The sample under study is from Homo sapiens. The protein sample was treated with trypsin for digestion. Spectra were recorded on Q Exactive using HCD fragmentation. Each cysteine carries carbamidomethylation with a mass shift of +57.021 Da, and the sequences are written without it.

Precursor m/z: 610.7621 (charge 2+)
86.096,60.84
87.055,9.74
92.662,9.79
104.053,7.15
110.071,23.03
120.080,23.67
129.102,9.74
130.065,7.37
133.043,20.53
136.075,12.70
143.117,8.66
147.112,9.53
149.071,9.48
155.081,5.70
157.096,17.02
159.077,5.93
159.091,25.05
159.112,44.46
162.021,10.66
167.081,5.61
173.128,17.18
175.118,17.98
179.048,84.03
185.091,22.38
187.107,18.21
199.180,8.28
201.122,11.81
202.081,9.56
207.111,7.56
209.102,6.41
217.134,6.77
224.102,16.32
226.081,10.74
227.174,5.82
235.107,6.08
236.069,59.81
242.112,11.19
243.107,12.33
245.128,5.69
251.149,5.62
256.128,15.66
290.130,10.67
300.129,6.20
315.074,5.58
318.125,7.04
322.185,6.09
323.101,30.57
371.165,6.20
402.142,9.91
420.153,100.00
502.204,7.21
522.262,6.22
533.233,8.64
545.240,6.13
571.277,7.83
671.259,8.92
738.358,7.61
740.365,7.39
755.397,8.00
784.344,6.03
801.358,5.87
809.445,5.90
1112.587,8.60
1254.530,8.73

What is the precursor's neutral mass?
Computed: 1219.510 Da. Method: (m/z − 1.00728) × 2.

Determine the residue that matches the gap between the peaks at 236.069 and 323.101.
Subtraction gives 87.032, which matches the residue mass of serine (S) (87.032).

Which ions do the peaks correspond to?
179.048 is y1 +C; 236.069 is y2 +G; 323.101 is y3 +S; 420.153 is y4 +P; 533.233 is y5 +L; 318.125 is b2 +WM; 402.142 is y4-H2O; 671.259 is b6-NH3; 784.344 is b7-NH3; 290.130 is a2; 157.096 is int. PS-CO; 167.081 is int. PS-H2O; 185.091 is int. PS; 224.102 is int. PSG-H2O; 242.112 is int. PSG; 243.107 is int. NQ; 300.129 is int. GNQ; 371.165 is int. AGNQ; 86.096 is imm(L/I); 87.055 is imm(N); 104.053 is imm(M); 133.043 is imm(C(cam)); 159.091 is imm(W)

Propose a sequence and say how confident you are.
WMAGNQLPSGC
Estimated confidence: 99%
Competing matches: none in contention

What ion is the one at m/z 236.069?
The signal at m/z 236.069 is annotated y2: the last 2 residues (GC), charge 1+.

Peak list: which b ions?
b2.

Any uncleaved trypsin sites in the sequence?
Missed sites: 0.